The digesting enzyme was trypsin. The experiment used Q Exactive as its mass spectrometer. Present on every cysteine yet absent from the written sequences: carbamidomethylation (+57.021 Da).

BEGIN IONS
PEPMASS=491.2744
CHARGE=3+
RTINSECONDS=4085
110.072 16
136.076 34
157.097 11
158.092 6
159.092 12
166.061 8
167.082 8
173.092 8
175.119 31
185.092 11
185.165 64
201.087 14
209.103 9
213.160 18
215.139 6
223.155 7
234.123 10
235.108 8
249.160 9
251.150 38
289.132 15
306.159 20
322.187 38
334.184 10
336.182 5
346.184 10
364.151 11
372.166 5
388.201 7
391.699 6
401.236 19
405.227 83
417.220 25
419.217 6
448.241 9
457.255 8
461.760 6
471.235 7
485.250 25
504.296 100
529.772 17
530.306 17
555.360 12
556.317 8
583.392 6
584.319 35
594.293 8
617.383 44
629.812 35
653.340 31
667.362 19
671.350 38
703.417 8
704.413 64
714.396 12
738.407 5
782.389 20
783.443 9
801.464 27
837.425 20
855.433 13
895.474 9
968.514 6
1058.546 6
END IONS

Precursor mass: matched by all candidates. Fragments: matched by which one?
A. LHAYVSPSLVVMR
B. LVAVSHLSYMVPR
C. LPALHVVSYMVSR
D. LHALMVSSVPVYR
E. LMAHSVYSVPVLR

A
b and y ions matched to peaks: 16 for A, 2 for B, 1 for C, 3 for D and 2 for E.

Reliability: confident, 99%
Annotation:
504.30  y4
405.23  y3
185.17  internal LV-CO
704.41  y6
617.38  y5
322.19  b3
251.15  b2
671.35  b6
584.32  b5
136.08  imm(Y)
175.12  y1
653.34  b6-H2O
801.46  y7
485.25  b4
837.43  b8-H2O
306.16  y2
401.24  y7^2
213.16  internal LV
110.07  imm(H)
289.13  y2-NH3
855.43  b8
185.09  internal SP
157.10  internal SP-CO
234.12  b4-H2O^2
209.10  internal HA
167.08  internal SP-H2O
235.11  internal AY
457.26  a4
223.16  a2
388.20  y3-NH3
471.24  internal HAYV
419.22  b8-H2O^2
158.09  y1-NH3
968.51  b9
336.18  b6^2
372.17  internal HAY